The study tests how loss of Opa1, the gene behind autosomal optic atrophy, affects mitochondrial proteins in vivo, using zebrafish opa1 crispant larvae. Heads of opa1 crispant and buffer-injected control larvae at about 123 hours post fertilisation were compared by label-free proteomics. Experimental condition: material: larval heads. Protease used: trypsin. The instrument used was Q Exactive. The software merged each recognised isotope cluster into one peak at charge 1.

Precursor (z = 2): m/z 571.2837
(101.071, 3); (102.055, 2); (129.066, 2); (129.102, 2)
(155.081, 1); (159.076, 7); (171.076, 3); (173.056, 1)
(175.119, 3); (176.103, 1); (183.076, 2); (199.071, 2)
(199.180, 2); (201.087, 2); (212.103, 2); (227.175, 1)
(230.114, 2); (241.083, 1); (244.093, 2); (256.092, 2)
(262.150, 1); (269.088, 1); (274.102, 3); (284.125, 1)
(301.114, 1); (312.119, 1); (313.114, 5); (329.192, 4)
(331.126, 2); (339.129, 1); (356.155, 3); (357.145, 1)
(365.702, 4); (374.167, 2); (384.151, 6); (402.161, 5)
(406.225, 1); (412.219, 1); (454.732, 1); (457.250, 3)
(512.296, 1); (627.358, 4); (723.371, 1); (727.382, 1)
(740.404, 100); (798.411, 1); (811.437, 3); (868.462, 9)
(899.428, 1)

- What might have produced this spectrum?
  GDTGAP[Oxidation]GLQGPR (prob. 90%)

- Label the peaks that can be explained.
  101.071 immonium Q | 129.066 GA internal | 155.081 GP internal | 159.076 TG internal | 171.076 P[Oxidation]G internal | 173.056 b2 | 175.119 y1 | 212.103 TGA-H2O internal | 230.114 TGA internal | 256.092 b3-H2O | 274.102 b3 | 313.114 b4-H2O | 329.192 y3 | 331.126 b4 | 374.167 a5 | 384.151 b5-H2O | 402.161 b5 | 406.225 y8²⁺ | 412.219 P[Oxidation]GLQ internal | 457.250 y4 | 627.358 y6 | 723.371 y7-NH3 | 740.404 y7 | 811.437 y8 | 868.462 y9

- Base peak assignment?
  m/z 740.404 represents y7, namely the last 7 residues (PGLQGPR), charge 1+.

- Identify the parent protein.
  Collagen type X alpha 1 (col10a1a, A2RQR3), residues 115 to 126.

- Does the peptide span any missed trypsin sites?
  Count: 0.

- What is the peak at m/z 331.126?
  mz=331.126; ion=b4; description=the first 4 residues (GDTG), charge 1+